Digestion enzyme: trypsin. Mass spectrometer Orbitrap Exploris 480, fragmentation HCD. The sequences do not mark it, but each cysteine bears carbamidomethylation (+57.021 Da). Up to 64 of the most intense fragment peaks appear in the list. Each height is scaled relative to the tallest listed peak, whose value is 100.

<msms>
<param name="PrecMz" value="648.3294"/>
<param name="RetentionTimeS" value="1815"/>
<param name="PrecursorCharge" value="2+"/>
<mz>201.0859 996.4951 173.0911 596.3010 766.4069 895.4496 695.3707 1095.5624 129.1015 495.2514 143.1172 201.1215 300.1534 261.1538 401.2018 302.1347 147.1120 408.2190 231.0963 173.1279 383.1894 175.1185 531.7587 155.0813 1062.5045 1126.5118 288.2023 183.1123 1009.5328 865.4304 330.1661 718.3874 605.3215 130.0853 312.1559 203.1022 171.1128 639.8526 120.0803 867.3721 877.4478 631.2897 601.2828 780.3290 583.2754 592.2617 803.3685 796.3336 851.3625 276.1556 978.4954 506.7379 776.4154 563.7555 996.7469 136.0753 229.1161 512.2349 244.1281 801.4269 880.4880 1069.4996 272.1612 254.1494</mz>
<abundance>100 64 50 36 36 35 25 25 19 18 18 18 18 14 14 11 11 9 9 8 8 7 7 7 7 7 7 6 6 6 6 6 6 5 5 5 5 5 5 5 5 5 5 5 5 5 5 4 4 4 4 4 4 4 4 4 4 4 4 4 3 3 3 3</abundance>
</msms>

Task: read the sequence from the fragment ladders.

Taking the precursor at m/z 648.3294 with its charge of 2+, we get a neutral mass of 1294.644 Da.

The y ions, taken from the C-terminus, build up from water plus a proton (19.018):
y1 147.1120: +128.0942 = K
y2 261.1538: +114.0418 = N
y3 408.2190: +147.0652 = F
y4 495.2514: +87.0324 = S
y5 596.3010: +101.0496 = T
y6 695.3707: +99.0697 = V
y7 766.4069: +71.0362 = A
y8 895.4496: +129.0427 = E
y9 996.4951: +101.0455 = T
y10 1095.5624: +99.0673 = V
Difference between MH+ and the last y ion: 200.09 = perhaps A + E (order unknown)

b series read N-terminus first; origin at a proton (1.007):
b2 201.0859: +200.0786 = perhaps A + E (order unknown)
b3 300.1534: +99.0675 = V
b4 401.2018: +101.0484 = T
b6 601.2828: +200.0810 = perhaps A + E (order unknown)

Combined: <200.0786>VTEAVTSFNK. These steps give only the mass of each gap.

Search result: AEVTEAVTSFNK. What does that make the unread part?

200.0786 = AE (calculated 200.080)
Total: 1294.640 Da calculated, 1294.644 Da from the precursor.

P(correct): 0.99
Peak annotations:
* 120.0803 = imm F
* 129.1015 = y1-18
* 130.0853 = y1-17
* 143.1172 = int AV-28
* 147.1120 = y1
* 171.1128 = int AV
* 173.0911 = a2
* 173.1279 = int VT-28
* 183.1123 = int VT-18
* 201.0859 = b2
* 201.1215 = int VT
* 203.1022 = int TE-28
* 229.1161 = int EV
* 231.0963 = int TE
* 244.1281 = y2-17
* 261.1538 = y2
* 272.1612 = a3
* 300.1534 = b3
* 302.1347 = int TEA
* 312.1559 = int EVT-18
* 330.1661 = int EVT
* 383.1894 = b4-18
* 401.2018 = b4
* 408.2190 = y3
* 495.2514 = y4
* 512.2349 = b5-18
* 583.2754 = b6-18
* 596.3010 = y5
* 601.2828 = b6
* 695.3707 = y6
* 766.4069 = y7
* 877.4478 = y8-18
* 895.4496 = y8
* 978.4954 = y9-18
* 996.4951 = y9
* 1095.5624 = y10